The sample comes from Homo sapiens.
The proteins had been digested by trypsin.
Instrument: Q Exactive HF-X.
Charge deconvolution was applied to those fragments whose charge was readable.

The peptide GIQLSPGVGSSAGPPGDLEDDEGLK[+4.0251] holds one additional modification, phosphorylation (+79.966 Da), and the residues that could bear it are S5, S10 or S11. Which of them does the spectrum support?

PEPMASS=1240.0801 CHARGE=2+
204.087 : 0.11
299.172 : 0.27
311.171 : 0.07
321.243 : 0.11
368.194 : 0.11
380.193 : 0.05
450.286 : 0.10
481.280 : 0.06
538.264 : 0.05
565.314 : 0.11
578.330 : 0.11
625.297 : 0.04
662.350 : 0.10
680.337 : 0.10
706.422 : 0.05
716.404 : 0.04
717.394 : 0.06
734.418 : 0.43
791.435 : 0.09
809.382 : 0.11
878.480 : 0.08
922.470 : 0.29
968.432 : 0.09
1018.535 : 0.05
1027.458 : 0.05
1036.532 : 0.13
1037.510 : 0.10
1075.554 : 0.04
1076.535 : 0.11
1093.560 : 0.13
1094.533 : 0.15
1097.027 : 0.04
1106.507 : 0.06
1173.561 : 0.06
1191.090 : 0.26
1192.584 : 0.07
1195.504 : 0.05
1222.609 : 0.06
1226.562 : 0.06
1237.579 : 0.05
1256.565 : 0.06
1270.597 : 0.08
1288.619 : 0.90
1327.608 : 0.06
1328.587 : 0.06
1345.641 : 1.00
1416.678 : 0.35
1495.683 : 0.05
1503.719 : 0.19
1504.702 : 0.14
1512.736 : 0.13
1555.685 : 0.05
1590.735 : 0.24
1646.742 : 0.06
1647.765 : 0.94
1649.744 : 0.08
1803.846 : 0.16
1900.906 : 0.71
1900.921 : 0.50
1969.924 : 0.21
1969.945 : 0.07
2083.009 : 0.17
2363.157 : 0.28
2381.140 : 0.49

ion(s): y16 at 1590.735, y17 at 1647.765 and y20 at 1900.906 | fits: S5 | does not fit: S10. It is S5, and not S11, that fits y16 at 1590.735, y17 at 1647.765 and y20 at 1900.906. The modification sits at S5, so the peptide is GIQLS[+79.9663]PGVGSSAGPPGDLEDDEGLK[+4.0251].

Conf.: 0.99
Peak annotations: {"b3": 299.172, "int. PGVG": 311.171, "y3": 321.243, "y4": 450.286, "b5-H3PO4": 481.280, "y5": 565.314, "b6-H3PO4": 578.330, "y6": 680.337, "b8-H3PO4": 734.418, "b9-H3PO4": 791.435, "y7": 809.382, "b10-H3PO4": 878.480, "y8": 922.470, "b12-H3PO4": 1036.532, "y9": 1037.510, "b13-H3PO4": 1093.560, "y11-H2O": 1173.561, "prec-H3PO4^2+": 1191.090, "b14-H2O": 1270.597, "y13": 1345.641, "y14": 1416.678, "y15": 1503.719, "y16": 1590.735, "y17": 1647.765, "y19": 1803.846, "y20": 1900.906, "y21-H3PO4": 1969.924, "y22-H3PO4": 2083.009}